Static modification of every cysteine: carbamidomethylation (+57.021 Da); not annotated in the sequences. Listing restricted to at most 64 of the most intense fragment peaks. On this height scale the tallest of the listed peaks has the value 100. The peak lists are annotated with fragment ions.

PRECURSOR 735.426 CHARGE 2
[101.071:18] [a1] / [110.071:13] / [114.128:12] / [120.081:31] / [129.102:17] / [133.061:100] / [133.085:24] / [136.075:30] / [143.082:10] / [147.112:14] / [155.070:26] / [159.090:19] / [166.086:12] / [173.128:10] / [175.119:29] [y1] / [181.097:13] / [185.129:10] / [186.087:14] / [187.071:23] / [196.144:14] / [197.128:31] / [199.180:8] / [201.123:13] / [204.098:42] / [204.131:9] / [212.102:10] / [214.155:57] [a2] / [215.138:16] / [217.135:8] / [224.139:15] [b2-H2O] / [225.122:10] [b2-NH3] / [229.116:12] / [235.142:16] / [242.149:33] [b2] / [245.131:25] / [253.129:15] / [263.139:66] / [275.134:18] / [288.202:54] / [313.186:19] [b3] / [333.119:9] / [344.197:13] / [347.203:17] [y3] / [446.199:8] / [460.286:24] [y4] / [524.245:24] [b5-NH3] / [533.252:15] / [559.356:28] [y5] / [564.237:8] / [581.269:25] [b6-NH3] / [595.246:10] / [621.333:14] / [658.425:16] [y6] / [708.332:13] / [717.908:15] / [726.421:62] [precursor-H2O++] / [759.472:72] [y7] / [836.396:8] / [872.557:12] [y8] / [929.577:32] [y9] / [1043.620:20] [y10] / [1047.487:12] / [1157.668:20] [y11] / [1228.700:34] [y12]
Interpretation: QLANNGITVVLTAR
Conf.: 0.99
Theoretical neutral mass: 1468.8362 Da
Matched intensity: 40%
Backbone bonds with an ion: 11 of 13
Residues the ladder does not order: Q1-L2, T12-A13

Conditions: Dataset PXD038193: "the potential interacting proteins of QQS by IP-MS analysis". Taxonomy: Arabidopsis thaliana. The study looks for proteins that interact with QQS in Arabidopsis anthers at flower stages 12-15. Anthers from plants overexpressing tagged QQS (35S:QQS-Flag or 35S:QQS-GFP) and from wild type were immunoprecipitated with anti-FLAG or anti-GFP and analysed by MS. Wild type serves as the background control for each tag. Conditions of this sample: material: anthers; time: flower stage 12-15; genotype: QQS overexpression (35S:QQS-Flag); extract: anti-FLAG immunoprecipitation. The protein sample was treated with trypsin for digestion. MS/MS on LTQ, fragmentation by HCD.